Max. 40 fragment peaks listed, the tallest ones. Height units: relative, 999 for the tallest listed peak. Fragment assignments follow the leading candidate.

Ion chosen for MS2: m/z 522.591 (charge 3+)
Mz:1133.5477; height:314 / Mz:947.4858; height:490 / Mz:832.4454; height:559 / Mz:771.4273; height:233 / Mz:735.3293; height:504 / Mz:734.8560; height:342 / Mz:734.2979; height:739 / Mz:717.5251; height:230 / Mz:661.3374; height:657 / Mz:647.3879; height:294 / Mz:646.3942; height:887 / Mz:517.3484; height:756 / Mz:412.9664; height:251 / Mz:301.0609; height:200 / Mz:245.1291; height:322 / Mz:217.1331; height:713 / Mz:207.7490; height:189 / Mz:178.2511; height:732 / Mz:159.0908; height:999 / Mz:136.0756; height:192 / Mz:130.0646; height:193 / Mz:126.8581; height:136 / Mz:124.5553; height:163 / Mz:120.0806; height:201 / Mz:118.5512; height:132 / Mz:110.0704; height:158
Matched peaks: 159.0908 is W immonium, 646.3942 is y5, 517.3484 is y4, 734.2979 is b6, 217.1331 is a2, 947.4858 is y7, 734.8560 is y11(2+), 245.1291 is b2, 120.0806 is F immonium
Call: PFGMWDWETLRK
Est. probability: 99%
Close rivals: nothing close
Modifications: none; Calculated monoisotopic mass: 1564.7497 Da; Matched intensity: 51%; Cleavages seen: 6 of 11; Observed mass: 1564.751 Da

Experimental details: The sample: organism: Saccharomyces cerevisiae. The peptides come from proteins digested with trypsin. Fragmentation mode: HCD.